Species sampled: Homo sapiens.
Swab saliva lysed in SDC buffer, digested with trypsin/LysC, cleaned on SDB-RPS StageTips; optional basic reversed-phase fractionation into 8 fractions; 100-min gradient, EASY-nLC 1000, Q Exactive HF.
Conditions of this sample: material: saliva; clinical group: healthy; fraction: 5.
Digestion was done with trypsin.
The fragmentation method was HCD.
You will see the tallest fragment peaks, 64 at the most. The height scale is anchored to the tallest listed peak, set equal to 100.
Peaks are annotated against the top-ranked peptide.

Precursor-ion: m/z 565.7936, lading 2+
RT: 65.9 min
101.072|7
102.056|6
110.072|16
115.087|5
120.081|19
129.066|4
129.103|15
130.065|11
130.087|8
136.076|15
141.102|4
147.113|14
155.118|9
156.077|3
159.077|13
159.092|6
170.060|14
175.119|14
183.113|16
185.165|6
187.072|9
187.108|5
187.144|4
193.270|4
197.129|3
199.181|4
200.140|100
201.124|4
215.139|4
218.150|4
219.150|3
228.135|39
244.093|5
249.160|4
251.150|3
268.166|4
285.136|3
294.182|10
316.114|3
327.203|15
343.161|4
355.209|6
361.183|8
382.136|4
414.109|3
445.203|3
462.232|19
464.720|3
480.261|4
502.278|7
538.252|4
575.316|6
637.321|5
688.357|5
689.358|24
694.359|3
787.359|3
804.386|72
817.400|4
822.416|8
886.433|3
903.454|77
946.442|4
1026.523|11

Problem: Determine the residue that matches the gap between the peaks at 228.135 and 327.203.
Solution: The separation is 99.068, consistent with valine (V) at residue mass 99.068.

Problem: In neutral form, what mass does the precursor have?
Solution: Result 1129.573 Da; calc: (m/z − 1.00728) × 2.

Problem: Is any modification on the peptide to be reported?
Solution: Yes, as follows: deamidation on Q9.

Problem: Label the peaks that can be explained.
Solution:
* 175.12 = y1
* 361.18 = y3
* 462.23 = y4
* 575.32 = y5
* 689.36 = y6
* 804.39 = y7
* 903.45 = y8
* 228.14 = b2
* 327.20 = b3
* 445.20 = y4-NH3
* 787.36 = y7-NH3
* 886.43 = y8-NH3
* 200.14 = a2
* 159.08 = TG internal
* 187.07 = GQ[Deamidated] internal
* 187.14 = IT-CO internal
* 197.13 = IT-H2O internal
* 215.14 = IT internal
* 343.16 = DNI internal

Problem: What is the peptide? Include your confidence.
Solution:
1. NLVDNITGQ[Deamidated]R (confidence 0.99)

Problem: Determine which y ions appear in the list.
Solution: y1, y3, y4, y5, y6, y7 and y8.